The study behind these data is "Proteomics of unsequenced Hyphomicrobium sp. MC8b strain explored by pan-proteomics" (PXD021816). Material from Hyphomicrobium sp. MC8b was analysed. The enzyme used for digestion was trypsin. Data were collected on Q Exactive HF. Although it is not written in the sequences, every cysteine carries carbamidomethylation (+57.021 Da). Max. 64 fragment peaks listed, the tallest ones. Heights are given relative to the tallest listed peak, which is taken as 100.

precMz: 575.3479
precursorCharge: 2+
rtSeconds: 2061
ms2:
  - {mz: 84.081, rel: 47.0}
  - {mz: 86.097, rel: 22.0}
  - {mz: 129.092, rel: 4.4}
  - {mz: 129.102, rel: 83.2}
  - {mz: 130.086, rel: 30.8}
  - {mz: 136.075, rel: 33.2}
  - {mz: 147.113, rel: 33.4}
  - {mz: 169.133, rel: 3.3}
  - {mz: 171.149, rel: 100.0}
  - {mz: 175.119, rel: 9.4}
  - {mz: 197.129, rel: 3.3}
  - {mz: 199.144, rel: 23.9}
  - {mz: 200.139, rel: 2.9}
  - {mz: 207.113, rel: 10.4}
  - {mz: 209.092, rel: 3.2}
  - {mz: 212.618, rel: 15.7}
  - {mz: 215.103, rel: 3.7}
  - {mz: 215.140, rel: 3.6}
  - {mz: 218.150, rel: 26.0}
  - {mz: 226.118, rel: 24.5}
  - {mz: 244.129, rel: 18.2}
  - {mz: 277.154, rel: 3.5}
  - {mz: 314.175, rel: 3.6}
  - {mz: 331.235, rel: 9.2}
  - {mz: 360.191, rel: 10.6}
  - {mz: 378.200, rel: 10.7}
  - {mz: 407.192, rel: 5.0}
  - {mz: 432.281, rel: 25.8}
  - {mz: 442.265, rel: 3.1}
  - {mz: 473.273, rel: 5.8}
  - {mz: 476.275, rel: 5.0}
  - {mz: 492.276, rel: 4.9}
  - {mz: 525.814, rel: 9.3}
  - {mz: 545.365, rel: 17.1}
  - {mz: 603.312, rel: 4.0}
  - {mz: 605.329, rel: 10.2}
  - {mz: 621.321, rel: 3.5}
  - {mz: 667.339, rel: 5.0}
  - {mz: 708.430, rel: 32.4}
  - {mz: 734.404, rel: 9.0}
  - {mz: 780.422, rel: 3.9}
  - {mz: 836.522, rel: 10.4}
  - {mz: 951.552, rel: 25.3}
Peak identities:
147.113,y1 +K
218.150,y2 +A
331.235,y3 +L
432.281,y4 +T
545.365,y5 +I
708.430,y6 +Y
836.522,y7 +K
951.552,y8 +D
476.275,y8^2+
525.814,y9^2+ +V
199.144,b2 +VV
314.175,b3 +D
442.265,b4 +K
605.329,b5 +Y
129.102,y1-H2O
130.086,y1-NH3
200.139,y2-H2O
171.149,a2
197.129,internal IT-H2O
215.103,internal VD
215.140,internal IT
244.129,internal DK
277.154,internal YI
360.191,internal YIT-H2O
378.200,internal YIT
407.192,internal DKY
84.081,immonium K-NH3
86.097,immonium L/I
136.075,immonium Y
Likeliest peptide: VVDKYITLAK
Probability: 0.99
Mods: none; Molecular formula: C54H92N12O15; Explained intensity: 85%; Cleavages seen: 9 of 9; Precursor neutral mass: 1148.681 Da